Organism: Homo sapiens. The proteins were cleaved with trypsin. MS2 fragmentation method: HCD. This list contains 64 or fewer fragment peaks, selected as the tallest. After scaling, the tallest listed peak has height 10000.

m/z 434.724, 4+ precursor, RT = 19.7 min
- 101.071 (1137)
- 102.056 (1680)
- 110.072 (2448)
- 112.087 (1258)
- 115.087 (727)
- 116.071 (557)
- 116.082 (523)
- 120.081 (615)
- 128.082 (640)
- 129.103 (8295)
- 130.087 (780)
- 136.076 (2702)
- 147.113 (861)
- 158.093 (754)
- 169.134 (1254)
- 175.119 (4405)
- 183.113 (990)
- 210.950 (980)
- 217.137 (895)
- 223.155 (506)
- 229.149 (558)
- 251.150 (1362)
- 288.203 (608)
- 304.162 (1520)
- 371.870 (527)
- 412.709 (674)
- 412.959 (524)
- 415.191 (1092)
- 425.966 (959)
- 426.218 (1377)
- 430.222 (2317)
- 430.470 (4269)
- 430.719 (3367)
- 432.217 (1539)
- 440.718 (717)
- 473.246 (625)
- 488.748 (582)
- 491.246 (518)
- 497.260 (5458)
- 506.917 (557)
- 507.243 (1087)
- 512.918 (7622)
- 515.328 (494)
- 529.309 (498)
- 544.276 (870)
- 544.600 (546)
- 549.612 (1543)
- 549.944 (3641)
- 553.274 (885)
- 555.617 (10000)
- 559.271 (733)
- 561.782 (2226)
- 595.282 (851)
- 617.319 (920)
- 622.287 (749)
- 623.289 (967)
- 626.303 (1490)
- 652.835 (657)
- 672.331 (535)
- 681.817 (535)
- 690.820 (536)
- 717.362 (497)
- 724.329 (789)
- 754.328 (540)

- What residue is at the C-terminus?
  Arginine (R).

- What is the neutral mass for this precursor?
  1734.867 Da, calculated as (m/z − 1.00728) × 4.

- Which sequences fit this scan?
  AKREEELREYQER
Conf.: firm

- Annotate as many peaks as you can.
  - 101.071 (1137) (imm Q)
- 102.056 (1680) (imm E)
- 110.072 (2448) (?)
- 112.087 (1258) (imm R-NH3)
- 115.087 (727) (?)
- 116.071 (557) (?)
- 116.082 (523) (?)
- 120.081 (615) (?)
- 128.082 (640) (?)
- 129.103 (8295) (?)
- 130.087 (780) (?)
- 136.076 (2702) (imm Y)
- 147.113 (861) (?)
- 158.093 (754) (y1-NH3+)
- 169.134 (1254) (?)
- 175.119 (4405) (y1+)
- 183.113 (990) (b2-NH3+)
- 210.950 (980) (?)
- 217.137 (895) (?)
- 223.155 (506) (?)
- 229.149 (558) (?)
- 251.150 (1362) (?)
- 288.203 (608) (?)
- 304.162 (1520) (y2+)
- 371.870 (527) (?)
- 412.709 (674) (?)
- 412.959 (524) (?)
- 415.191 (1092) (y3-NH3+)
- 425.966 (959) (?)
- 426.218 (1377) (?)
- 430.222 (2317) (prec-H2O++++)
- 430.470 (4269) (prec-NH3++++)
- 430.719 (3367) (prec-NH3++++ isotope)
- 432.217 (1539) (y3+)
- 440.718 (717) (y6++)
- 473.246 (625) (?)
- 488.748 (582) (y7-NH3++)
- 491.246 (518) (?)
- 497.260 (5458) (y7++)
- 506.917 (557) (?)
- 507.243 (1087) (?)
- 512.918 (7622) (y11+++)
- 515.328 (494) (?)
- 529.309 (498) (?)
- 544.276 (870) (?)
- 544.600 (546) (?)
- 549.612 (1543) (?)
- 549.944 (3641) (?)
- 553.274 (885) (?)
- 555.617 (10000) (y12+++)
- 559.271 (733) (?)
- 561.782 (2226) (y8++)
- 595.282 (851) (y4+)
- 617.319 (920) (?)
- 622.287 (749) (?)
- 623.289 (967) (?)
- 626.303 (1490) (y9++)
- 652.835 (657) (b10++)
- 672.331 (535) (?)
- 681.817 (535) (y10-H2O++)
- 690.820 (536) (y10++)
- 717.362 (497) (?)
- 724.329 (789) (y5+)
- 754.328 (540) (?)

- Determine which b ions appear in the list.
  b10.

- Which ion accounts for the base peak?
  The peak at m/z 555.617 is the ion y12+++, which here means the last 12 residues (KREEELREYQER), charge 3+.

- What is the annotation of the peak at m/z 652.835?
  The ion observed at m/z 652.835 is b10++. It represents the first 10 residues (AKREEELREY), charge 2+.

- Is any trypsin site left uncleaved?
  Yes, 3; the enzyme did not cut after K2, R3 and R8.